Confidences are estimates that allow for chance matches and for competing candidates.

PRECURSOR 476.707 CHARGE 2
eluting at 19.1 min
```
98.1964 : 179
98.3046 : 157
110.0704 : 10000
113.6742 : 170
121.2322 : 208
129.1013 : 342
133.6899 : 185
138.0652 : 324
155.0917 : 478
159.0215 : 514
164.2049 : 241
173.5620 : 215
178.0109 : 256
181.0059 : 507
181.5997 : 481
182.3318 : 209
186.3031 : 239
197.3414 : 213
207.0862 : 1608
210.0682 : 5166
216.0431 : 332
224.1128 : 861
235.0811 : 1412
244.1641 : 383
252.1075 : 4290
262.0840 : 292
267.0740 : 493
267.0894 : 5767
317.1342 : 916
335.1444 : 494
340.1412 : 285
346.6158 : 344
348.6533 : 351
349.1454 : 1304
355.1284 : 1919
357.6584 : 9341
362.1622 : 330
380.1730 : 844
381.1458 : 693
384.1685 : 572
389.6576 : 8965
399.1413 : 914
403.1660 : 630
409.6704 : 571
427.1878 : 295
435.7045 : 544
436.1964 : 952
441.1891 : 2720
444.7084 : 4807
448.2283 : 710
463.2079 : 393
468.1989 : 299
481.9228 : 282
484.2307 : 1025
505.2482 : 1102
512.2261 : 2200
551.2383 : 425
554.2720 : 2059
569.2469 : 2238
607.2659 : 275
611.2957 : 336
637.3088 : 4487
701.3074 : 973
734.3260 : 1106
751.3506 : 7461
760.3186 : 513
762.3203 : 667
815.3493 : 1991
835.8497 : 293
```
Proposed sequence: NHM(+15.99)FTMR
Probability: 0.75
Other candidates: HNM(+15.99)FTMR - 0.05
The order of two neighbouring residues is in doubt.
Explained peaks (first sequence):
- 110.07: immonium H
- 224.11: a2
- 235.08: b2-NH3
- 252.11: b2
- 335.14: b3-CH4SO
- 399.14: b3
- 444.71: prec-CH4SO^2+
- 468.20: prec-NH3^2+
- 554.27: y4
- 637.31: y5-CH4SO
- 701.31: y5

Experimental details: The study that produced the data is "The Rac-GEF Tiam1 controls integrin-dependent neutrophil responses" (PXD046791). Organism: Mus musculus. Sample conditions: material: neutrophils; treatment: fMLP; bait GST-Rac1-G15A; extract: GST-Rac1-G15A pull-down, high-pH reversed-phase fractions. Proteolysis was carried out with trypsin. Setup: Orbitrap Fusion Lumos, HCD.